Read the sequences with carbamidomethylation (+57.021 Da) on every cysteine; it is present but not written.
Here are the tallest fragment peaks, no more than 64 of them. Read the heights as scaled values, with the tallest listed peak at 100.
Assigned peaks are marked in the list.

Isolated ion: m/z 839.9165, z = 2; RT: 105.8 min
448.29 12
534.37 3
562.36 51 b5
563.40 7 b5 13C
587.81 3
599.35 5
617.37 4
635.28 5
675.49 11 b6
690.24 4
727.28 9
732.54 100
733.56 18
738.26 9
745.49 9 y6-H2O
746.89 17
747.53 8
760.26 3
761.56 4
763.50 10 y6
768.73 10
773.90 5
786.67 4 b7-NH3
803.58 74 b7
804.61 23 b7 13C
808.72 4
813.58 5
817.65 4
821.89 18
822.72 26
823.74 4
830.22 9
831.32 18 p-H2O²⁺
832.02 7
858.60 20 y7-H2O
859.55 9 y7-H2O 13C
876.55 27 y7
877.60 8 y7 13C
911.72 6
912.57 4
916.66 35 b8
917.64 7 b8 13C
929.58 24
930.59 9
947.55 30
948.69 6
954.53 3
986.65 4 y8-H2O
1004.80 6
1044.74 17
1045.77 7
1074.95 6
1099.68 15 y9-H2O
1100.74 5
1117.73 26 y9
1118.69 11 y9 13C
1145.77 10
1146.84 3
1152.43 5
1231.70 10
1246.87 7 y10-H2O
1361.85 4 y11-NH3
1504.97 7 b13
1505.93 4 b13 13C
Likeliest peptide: KDGNFLKLPDTDCR
Estimated confidence: tentative
Lower-ranked matches: YFAHRRTWDAAER (speculative)
Another sequence also explains some of the peaks.
Neutral mass: 1677.818 Da

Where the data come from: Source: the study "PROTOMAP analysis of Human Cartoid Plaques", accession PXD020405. The sample is from Homo sapiens. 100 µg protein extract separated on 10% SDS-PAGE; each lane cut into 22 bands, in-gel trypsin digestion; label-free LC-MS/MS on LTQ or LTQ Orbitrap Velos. Sample conditions: material: carotid atherosclerotic plaque tissue; clinical group: carotid atherosclerosis; method: SDS-PAGE in-gel tryptic digest, label-free LC-MS/MS; fraction: gel band 5. The proteins were cleaved with trypsin. Peptide fragmentation: CID. Fragment masses are of low resolution, good to about 0.5 m/z.